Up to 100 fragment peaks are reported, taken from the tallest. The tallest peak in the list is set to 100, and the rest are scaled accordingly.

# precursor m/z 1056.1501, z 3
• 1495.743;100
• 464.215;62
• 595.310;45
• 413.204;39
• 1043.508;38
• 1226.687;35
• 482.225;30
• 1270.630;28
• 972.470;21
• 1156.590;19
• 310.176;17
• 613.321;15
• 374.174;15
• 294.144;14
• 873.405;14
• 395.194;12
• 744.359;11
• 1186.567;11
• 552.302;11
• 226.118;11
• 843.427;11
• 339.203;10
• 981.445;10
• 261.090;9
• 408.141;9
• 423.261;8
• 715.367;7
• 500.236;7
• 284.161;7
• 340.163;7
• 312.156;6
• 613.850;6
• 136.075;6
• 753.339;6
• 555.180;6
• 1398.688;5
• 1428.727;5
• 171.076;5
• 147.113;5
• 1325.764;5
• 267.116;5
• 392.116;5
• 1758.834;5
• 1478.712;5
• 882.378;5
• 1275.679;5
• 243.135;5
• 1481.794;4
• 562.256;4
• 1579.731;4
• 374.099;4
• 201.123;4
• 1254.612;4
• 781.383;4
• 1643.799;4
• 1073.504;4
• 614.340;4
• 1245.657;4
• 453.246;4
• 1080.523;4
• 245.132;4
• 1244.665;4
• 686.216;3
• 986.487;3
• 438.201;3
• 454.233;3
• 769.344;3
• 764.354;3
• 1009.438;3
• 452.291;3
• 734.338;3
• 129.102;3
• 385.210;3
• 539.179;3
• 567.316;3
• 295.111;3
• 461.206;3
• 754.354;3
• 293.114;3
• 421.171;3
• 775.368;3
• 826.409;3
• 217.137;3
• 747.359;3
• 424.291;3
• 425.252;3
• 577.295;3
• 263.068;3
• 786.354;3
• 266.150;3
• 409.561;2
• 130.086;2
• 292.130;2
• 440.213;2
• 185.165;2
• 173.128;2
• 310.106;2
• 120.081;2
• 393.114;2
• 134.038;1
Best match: [Gln->pyro-Glu]-QTVTSLMEIM[Oxidation]YEDMPQNLAEQYEIYK, likely, 75% / [Gln->pyro-Glu]-QTVTSLMEIMYEDM[Oxidation]PQNLAEQYEIYK, unlikely, 25%
The fragments leave the site open.
Measured neutral mass: 3165.428 Da
Matched peaks (top candidate):
- 147.113: y1 +K
- 310.176: y2 +Y
- 423.261: y3 +I
- 552.302: y4 +E
- 715.367: y5 +Y
- 843.427: y6 +Q
- 972.470: y7 +E
- 1043.508: y8 +A
- 1156.590: y9 +L
- 1270.630: y10 +N
- 1398.688: y11 +Q
- 1495.743: y12 +P
- 312.156: b3 +[Gln->pyro-Glu]-QTV
- 413.204: b4 +T
- 500.236: b5 +S
- 613.321: b6 +L
- 744.359: b7 +M
- 873.405: b8 +E
- 986.487: b9 +I
- 129.102: y1-H2O
- 130.086: y1-NH3
- 1478.712: y12-NH3
- 294.144: b3-H2O
- 395.194: b4-H2O
- 482.225: b5-H2O
- 595.310: b6-H2O
- 284.161: a3
- 385.210: a4
- 173.128: int(TV-CO)
- 201.123: int(TV)
- 217.137: int(LM-CO)
- 226.118: int(PQ)
- 243.135: int(EI)
- 245.132: int(LM)
- 261.090: int(ME)
- 292.130: int(QY)
- 293.114: int(YE)
- 340.163: int(PQN)
- 374.174: int(LME)
- 408.141: int(YED)
- 421.171: int(EQY)
- 453.246: int(PQNL)
- 461.206: int(SLME)
- 539.179: int(YEDM)
- 555.180: int(M[Oxidation]YED)
- 136.075: immonium Y

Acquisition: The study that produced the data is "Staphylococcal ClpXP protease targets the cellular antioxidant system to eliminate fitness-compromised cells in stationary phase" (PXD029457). The biological material was derived from Staphylococcus aureus. Proteolysis was carried out with trypsin. MS instrument: Orbitrap Fusion Lumos.